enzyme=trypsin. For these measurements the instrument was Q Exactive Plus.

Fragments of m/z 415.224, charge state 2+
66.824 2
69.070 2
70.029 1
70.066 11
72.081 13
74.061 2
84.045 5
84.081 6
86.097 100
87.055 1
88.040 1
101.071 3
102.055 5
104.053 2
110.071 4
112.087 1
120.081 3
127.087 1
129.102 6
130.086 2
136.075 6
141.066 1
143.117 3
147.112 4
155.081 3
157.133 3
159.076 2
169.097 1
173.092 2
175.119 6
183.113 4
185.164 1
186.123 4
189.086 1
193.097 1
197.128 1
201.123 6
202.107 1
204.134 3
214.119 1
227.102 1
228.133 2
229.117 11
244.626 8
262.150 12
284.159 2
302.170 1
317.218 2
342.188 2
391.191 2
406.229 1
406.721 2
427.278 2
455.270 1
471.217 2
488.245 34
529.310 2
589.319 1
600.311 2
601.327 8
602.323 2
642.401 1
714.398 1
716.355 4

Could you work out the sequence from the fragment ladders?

Precursor m/z = 415.224, charge = 2+, neutral mass = 828.433 Da.

y series, reading in from the C-terminus, initial value water plus a proton (19.018):
y1 175.119: +156.101 = R
y2 262.150: +87.031 = S
y3 391.191: +129.041 = E
y4 488.245: +97.054 = P
y5 601.327: +113.082 = L/I
y6 716.355: +115.028 = D
From: last y ion; to: whole peptide (MH+); difference: 113.09 = L/I

Matched to LDIPESR, 828.434 Da calc. Caveat: nothing in these steps tells L from I.

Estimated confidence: very strong, 99%
Labelled peaks: y1 175.12, y2 262.15, y3 391.19, y4 488.25, y4++ 244.63, y5 601.33, y6 716.36, b2 229.12, y4-NH3 471.22, a2 201.12, int(PE) 227.10, Imm-P 70.07, Imm-E-H2O 84.05, Imm-L/I 86.10, Imm-D 88.04, Imm-E 102.06, Imm-R-NH3 112.09